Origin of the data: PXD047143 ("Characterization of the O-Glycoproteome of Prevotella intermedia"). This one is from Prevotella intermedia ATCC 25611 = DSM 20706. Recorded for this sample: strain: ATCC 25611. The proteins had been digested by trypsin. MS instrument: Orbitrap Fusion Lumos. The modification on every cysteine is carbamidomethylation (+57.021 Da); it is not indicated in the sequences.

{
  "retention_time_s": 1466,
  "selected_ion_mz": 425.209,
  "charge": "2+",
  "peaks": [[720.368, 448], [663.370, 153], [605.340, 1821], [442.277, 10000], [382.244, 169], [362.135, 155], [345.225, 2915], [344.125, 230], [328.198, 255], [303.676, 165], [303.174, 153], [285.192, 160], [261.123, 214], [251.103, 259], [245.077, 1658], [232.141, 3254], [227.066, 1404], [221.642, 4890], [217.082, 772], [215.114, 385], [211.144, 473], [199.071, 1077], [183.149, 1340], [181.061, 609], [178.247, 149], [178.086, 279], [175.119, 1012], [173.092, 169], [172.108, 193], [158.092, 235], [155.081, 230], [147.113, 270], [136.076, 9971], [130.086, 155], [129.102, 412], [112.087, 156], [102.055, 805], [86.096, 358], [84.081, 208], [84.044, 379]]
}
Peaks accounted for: 175.119 y1, 232.141 y2, 345.225 y3, 442.277 y4, 221.642 y4++, 605.340 y5, 303.174 y5++, 720.368 y6, 245.077 b2, 158.092 y1-NH3, 215.114 y2-NH3, 328.198 y3-NH3, 227.066 b2-H2O, 102.055 a1, 217.082 a2, 183.149 internal PI-CO, 211.144 internal PI, 261.123 internal YP, 84.044 imm E-H2O, 86.096 imm L/I, 112.087 imm R-NH3, 136.076 imm Y
Possible sequences:
- EDYPIGR (confidence 99%)
PTMs: none | Chemical formula: C37H56N10O13 | Theoretical neutral mass: 848.4028 Da | Measured neutral mass: 848.403 Da | Order not fixed by the main ion series: none